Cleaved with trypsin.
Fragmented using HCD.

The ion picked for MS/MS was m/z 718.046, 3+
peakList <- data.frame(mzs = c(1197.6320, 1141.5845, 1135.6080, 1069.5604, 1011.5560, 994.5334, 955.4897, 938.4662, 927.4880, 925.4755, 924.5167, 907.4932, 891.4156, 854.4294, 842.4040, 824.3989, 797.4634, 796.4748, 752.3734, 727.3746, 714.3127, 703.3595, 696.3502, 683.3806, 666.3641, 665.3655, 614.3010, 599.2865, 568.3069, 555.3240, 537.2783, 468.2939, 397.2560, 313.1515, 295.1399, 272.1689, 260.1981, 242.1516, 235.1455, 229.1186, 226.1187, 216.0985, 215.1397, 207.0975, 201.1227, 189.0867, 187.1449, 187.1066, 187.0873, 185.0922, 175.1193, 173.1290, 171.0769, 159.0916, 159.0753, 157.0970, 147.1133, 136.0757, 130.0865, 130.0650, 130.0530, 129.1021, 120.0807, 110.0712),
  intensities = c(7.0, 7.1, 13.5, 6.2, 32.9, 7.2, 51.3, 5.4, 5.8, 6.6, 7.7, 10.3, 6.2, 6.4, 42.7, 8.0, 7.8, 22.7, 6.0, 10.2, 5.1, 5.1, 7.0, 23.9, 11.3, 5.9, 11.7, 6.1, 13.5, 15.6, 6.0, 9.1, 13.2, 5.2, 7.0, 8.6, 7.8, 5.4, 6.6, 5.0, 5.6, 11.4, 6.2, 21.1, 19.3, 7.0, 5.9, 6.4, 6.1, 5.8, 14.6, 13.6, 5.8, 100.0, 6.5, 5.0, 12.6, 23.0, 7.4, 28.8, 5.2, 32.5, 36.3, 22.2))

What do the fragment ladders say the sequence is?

The precursor ion (m/z 718.046, charge 3+) has a neutral mass of 2151.116 Da.

y series, read from the C-terminus, beginning at water plus a proton (19.018):
y1 147.1133: +128.0955 = K
y2 260.1981: +113.0848 = L/I
y3 397.2560: +137.0579 = H
y4 468.2939: +71.0379 = A
y5 555.3240: +87.0301 = S
y6 683.3806: +128.0566 = Q
y7 796.4748: +113.0942 = L/I
y8 924.5167: +128.0419 = Q
y9 1011.5560: +87.0393 = S
y10 1197.6320: +186.0760 = W
Interval from the last y ion to the full peptide (MH+): 954.49 = an unassigned stretch

Take a proton (1.007) as the start and read the b series from the N-terminus:
b? 614.3010: +613.2937 = an unassigned stretch
b? 727.3746: +113.0736 = L/I
b? 842.4040: +115.0294 = D
b? 955.4897: +113.0857 = L/I
b? 1141.5845: +186.0948 = W

Sequence with mass gaps: <gap 613.2937>LDLWSQLQSAHLK. L is written for L/I.

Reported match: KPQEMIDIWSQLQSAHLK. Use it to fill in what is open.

KPQEM accounts for the 613.2937 gap (calc. 613.289).
Calculated mass 2151.115 Da; observed 2151.116 Da.

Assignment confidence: high
Assignments:
y1 147.11
y2 260.20
y3 397.26
y4 468.29
y5 555.32
y6 683.38
y7 796.47
y8 924.52
y9 1011.56
y10 1197.63
b5 614.30
b6 727.37
b7 842.40
b8 955.49
b9 1141.58
y1-H2O 129.10
y1-NH3 130.09
y6-H2O 665.37
y6-NH3 666.36
y8-NH3 907.49
y9-NH3 994.53
b7-H2O 824.40
b8-NH3 938.47
SA internal 159.08
ID-CO internal 201.12
SQ internal 216.10
PQ internal 226.12
ID internal 229.12
QL internal 242.15
PQEMI internal 599.29
PQEMID internal 714.31
Imm-H 110.07
Imm-W 159.09